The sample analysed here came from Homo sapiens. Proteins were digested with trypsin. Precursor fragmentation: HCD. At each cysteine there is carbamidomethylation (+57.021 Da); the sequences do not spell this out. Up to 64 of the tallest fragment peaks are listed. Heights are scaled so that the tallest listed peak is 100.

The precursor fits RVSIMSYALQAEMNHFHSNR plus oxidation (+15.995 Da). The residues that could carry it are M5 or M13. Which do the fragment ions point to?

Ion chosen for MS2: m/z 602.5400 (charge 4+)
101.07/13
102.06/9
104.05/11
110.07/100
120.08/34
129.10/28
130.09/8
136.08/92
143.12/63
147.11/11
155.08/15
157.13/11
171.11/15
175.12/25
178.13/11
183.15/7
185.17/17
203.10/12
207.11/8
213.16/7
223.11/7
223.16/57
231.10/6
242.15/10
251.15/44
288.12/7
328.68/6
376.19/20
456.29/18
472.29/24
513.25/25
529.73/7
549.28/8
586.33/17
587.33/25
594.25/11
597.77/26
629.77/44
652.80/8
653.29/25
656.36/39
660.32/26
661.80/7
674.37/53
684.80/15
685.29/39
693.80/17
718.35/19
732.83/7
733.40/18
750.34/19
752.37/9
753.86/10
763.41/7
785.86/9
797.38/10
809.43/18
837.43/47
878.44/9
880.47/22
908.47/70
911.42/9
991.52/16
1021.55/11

The position is M13, as in RVSIMSYALQAEM(ox)NHFHSNR. The ions b6 at 674.37, b7 at 837.43 and b8 at 908.47 fit M13 and not M5.

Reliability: 99%
Peak annotations: 175.12 (y1) | 376.19 (y3) | 513.25 (y4) | 660.32 (y5) | 797.38 (y6) | 911.42 (y7) | 529.73 (y8²⁺) | 594.25 (y9²⁺) | 629.77 (y10²⁺) | 693.80 (y11²⁺) | 750.34 (y12²⁺) | 785.86 (y13²⁺) | 456.29 (b4) | 587.33 (b5) | 674.37 (b6) | 837.43 (b7) | 908.47 (b8) | 1021.55 (b9) | 597.77 (y10-CH4SO²⁺) | 661.80 (y11-CH4SO²⁺) | 684.80 (y11-H2O²⁺) | 685.29 (y11-NH3²⁺) | 718.35 (y12-CH4SO²⁺) | 753.86 (y13-CH4SO²⁺) | 120.08 (b2-NH3²⁺) | 656.36 (b6-H2O) | 328.68 (b6-H2O²⁺) | 809.43 (a7) | 880.47 (a8) | 242.15 (internal LQ) | 101.07 (Imm-Q) | 102.06 (Imm-E) | 104.05 (Imm-M) | 110.07 (Imm-H) | 136.08 (Imm-Y)